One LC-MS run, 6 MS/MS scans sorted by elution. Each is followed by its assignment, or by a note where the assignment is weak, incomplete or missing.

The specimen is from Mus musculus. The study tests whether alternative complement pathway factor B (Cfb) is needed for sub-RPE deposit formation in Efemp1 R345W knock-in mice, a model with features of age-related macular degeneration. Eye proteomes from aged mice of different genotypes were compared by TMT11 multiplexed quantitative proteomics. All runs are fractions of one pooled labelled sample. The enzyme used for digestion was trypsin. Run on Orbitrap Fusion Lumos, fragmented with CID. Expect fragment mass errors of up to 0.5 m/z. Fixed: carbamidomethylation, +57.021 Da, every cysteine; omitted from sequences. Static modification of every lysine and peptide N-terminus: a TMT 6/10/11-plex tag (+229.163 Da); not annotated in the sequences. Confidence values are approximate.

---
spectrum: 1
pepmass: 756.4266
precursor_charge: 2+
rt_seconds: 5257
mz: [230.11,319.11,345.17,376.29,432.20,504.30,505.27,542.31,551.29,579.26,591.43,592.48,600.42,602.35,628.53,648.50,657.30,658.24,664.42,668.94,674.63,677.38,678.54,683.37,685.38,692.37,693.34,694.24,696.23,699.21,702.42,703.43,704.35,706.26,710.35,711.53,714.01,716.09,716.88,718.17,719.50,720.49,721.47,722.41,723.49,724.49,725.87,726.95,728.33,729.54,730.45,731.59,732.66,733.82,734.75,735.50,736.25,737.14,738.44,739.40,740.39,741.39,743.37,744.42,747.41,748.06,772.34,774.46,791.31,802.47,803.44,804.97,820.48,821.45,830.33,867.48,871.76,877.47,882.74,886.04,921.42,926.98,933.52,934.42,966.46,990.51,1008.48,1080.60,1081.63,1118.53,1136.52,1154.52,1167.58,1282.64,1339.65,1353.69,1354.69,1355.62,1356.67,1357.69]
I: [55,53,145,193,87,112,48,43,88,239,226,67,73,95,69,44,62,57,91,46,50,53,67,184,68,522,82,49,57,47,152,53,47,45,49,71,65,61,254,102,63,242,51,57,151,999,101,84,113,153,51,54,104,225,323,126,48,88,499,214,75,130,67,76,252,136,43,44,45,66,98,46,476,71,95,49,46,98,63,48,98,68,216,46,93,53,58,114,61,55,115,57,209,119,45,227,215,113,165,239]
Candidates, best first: {"DSFIQTSQK": "99%"}
Modified residues: only the fixed ones | Monoisotopic mass: 1510.8397 Da | Matched intensity: 31% | Protein match: Protein S100-A11 (S100a11, P50543) | Location: 88-96 | Taxon: Mus musculus
Labelled peaks: [(376.29, "y1"), (504.30, "y2"), (591.43, "y3"), (692.37, "y4"), (820.48, "y5"), (933.52, "y6"), (1080.60, "y7"), (1167.58, "y8"), (345.17, "b1"), (432.20, "b2"), (579.26, "b3"), (921.42, "b6"), (1008.48, "b7"), (1136.52, "b8"), (990.51, "b7-H2O"), (1118.53, "b8-H2O"), (551.29, "a3"), (803.44, "b5-NH3 or y5-NH3"), (747.41, "precursor-H2O²⁺"), (505.27, "y2 isotope"), (592.48, "y3 isotope"), (693.34, "y4 isotope"), (821.45, "y5 isotope"), (934.42, "y6 isotope"), (1081.63, "y7 isotope")]

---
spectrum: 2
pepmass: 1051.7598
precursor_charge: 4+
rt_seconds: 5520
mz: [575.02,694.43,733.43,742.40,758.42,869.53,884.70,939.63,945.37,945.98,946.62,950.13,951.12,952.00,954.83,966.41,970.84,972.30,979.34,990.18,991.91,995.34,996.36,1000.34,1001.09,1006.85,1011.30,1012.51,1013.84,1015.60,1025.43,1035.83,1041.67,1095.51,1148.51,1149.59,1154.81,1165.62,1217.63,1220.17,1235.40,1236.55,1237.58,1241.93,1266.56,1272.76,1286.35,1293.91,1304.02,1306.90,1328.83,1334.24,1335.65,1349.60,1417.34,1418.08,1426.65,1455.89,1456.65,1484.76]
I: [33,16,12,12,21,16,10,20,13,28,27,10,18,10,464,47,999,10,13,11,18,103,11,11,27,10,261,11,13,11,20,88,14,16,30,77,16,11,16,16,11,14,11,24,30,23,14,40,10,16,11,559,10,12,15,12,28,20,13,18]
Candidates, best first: {"LHREFHHGPDPTDTAPGEQDQDVASSPPESSFQK at M+2": "40%", "LHREFHHGPDPTDTAPGEQDQDVASSPPESSFQ(deam)K at M+1": "10%", "PQNADELMLSAGDYIFVDPTQQEEASEGWAIGISHR": "10%"}
Labelled peaks under the best match: [(954.83, "y6"), (575.02, "y8²⁺"), (1241.93, "y32³⁺"), (1455.89, "b10"), (970.84, "b15²⁺")]

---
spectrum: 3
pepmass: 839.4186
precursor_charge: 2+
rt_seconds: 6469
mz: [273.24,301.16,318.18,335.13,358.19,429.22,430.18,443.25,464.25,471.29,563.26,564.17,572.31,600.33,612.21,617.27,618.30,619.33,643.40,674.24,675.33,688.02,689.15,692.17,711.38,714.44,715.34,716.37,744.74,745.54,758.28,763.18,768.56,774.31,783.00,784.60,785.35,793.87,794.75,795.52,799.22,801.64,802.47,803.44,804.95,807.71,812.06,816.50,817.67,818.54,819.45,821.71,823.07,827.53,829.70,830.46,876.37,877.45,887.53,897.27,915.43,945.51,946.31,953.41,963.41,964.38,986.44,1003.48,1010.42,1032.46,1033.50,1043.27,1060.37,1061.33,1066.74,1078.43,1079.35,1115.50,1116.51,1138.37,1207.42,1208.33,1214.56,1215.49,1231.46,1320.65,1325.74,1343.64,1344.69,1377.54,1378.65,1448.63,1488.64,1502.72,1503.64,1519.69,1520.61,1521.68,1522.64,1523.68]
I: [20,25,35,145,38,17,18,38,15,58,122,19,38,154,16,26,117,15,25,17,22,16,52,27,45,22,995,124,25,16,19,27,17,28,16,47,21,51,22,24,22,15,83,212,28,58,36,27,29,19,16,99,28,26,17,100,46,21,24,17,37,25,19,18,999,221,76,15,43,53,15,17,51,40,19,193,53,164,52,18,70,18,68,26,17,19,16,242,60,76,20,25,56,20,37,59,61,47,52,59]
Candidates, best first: {"AGLEN(deam)SLAEVECR": "99%"}
Modified residues: deamidation on N5 | Monoisotopic mass: 1676.8242 Da | Matched intensity: 67% | Protein match: Keratin, type I cytoskeletal 15 (Krt15, Q61414) | Location: 337-349 | Taxon: Mus musculus
Labelled peaks: [(335.13, "y2"), (563.26, "y4"), (692.17, "y5"), (876.37, "y7"), (963.41, "y8"), (1078.43, "y9"), (1207.42, "y10"), (1377.54, "y12"), (301.16, "b1"), (358.19, "b2"), (471.29, "b3"), (600.33, "b4"), (715.34, "b5"), (802.47, "b6"), (915.43, "b7"), (986.44, "b8"), (1115.50, "b9"), (1214.56, "b10"), (1343.64, "b11"), (1503.64, "b12"), (1060.37, "y9-H2O"), (443.25, "a3"), (572.31, "a4"), (830.46, "precursor-H2O²⁺"), (564.17, "y4 isotope"), (716.37, "b5 isotope"), (877.45, "y7 isotope"), (964.38, "y8 isotope"), (1079.35, "y9 isotope"), (1116.51, "b9 isotope"), (1208.33, "y10 isotope"), (1215.49, "b10 isotope"), (1344.69, "b11 isotope"), (1378.65, "y12 isotope")]

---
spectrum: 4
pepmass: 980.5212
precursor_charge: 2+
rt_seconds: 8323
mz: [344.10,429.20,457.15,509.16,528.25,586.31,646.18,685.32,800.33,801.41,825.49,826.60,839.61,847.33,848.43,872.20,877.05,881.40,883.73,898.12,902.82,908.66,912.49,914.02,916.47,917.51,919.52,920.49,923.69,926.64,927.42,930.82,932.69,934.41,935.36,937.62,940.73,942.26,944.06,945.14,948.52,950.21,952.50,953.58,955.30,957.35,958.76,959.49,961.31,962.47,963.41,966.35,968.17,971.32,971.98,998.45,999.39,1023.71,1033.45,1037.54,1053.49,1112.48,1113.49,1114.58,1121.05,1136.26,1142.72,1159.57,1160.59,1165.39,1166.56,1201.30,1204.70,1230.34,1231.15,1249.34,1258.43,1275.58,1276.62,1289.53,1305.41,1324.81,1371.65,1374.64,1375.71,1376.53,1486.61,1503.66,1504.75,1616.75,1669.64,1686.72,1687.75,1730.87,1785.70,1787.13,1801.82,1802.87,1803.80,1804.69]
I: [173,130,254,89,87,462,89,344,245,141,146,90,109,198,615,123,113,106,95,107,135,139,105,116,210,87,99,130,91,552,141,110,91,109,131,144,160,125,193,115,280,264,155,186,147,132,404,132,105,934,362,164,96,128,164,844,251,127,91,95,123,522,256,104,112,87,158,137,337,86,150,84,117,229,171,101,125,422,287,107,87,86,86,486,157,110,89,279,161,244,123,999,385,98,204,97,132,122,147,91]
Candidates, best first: {"NIQ(deam)VYNPTPNSLDVR": "99%"}
Modified residues: deamidation on Q3 | Monoisotopic mass: 1959.0264 Da | Matched intensity: 49% | Protein match: Collagen alpha-1(XII) chain (Col12a1, Q60847) | Location: 1941-1955 | Taxon: Mus musculus
Labelled peaks: [(800.33, "y7"), (998.45, "y9"), (1112.48, "y10"), (1275.58, "y11"), (1374.64, "y12"), (1503.66, "y13"), (1616.75, "y14"), (344.10, "b1"), (457.15, "b2"), (586.31, "b3"), (685.32, "b4"), (848.43, "b5"), (962.47, "b6"), (1160.59, "b8"), (1371.65, "b10"), (1686.72, "b13"), (1486.61, "y13-NH3"), (429.20, "a2"), (934.41, "a6"), (971.32, "precursor-H2O²⁺"), (801.41, "y7 isotope"), (963.41, "b6 isotope"), (999.39, "y9 isotope"), (1113.49, "y10 isotope"), (1276.62, "y11 isotope"), (1375.71, "y12 isotope"), (1504.75, "y13 isotope"), (1687.75, "b13 isotope")]

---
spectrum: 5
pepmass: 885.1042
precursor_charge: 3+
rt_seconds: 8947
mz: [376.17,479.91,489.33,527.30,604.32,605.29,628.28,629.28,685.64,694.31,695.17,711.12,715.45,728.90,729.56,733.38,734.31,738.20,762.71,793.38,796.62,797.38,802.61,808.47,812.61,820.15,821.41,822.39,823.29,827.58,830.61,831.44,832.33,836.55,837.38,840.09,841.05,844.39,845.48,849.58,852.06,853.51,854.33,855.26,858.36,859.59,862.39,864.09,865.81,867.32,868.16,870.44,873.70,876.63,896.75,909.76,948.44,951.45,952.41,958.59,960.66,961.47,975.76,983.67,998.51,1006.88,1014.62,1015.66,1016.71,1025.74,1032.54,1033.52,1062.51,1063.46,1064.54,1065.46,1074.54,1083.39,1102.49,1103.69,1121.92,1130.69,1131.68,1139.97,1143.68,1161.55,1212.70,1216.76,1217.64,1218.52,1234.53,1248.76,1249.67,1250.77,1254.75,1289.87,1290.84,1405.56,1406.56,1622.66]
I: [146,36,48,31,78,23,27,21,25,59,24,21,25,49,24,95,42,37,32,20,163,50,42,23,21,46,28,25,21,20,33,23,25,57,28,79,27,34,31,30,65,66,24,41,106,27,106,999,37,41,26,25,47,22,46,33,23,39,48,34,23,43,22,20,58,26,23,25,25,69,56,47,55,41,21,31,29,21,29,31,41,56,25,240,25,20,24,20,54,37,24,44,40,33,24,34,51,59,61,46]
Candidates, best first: {"PSLTTEDEDSTSEGLEEDLK": "99%"}
Modified residues: only the fixed ones | Monoisotopic mass: 2652.2907 Da | Matched intensity: 24% | Protein match: Soluble lamin-associated protein of 75 kDa (Fam169a, Q5XG69) | Location: 436-455 | Taxon: Mus musculus
Labelled peaks: [(376.17, "y1"), (489.33, "y2"), (604.32, "y3"), (733.38, "y4"), (862.39, "y5"), (1032.54, "y7"), (1161.55, "y8"), (527.30, "b3"), (628.28, "b4"), (858.36, "b6"), (1102.49, "b8"), (1405.56, "b11"), (1139.97, "b19²⁺"), (844.39, "y5-H2O"), (605.29, "y3 isotope"), (734.31, "y4 isotope"), (1033.52, "y7 isotope"), (1406.56, "b11 isotope")]

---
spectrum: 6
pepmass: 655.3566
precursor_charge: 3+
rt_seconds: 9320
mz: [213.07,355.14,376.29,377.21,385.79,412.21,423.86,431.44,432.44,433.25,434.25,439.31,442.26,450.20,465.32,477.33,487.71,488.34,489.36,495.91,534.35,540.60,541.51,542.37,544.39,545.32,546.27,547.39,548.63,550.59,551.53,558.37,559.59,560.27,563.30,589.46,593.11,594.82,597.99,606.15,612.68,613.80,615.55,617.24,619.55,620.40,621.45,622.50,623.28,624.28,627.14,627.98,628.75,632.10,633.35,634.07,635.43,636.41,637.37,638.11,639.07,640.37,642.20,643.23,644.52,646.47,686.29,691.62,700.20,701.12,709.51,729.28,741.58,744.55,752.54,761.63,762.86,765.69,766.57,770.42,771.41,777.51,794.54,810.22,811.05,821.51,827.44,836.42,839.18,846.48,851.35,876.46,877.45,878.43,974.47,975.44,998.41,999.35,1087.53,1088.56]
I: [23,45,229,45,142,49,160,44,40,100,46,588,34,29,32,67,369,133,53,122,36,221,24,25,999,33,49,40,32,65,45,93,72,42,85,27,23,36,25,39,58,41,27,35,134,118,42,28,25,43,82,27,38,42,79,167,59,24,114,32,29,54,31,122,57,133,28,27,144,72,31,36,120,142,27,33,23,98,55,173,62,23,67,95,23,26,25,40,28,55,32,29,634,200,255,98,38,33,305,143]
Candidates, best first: {"GYLGPEQLP(ox)DCLK": "70%"}
Labelled peaks: [(376.29, "y1"), (877.45, "y5"), (439.31, "y5²⁺"), (495.91, "y6²⁺"), (624.28, "y8²⁺"), (450.20, "b2"), (563.30, "b3"), (846.48, "b6"), (423.86, "b6²⁺"), (974.47, "b7"), (487.71, "b7²⁺"), (1087.53, "b8"), (544.39, "b8²⁺"), (377.21, "y1 isotope"), (878.43, "y5 isotope"), (975.44, "b7 isotope"), (1088.56, "b8 isotope")]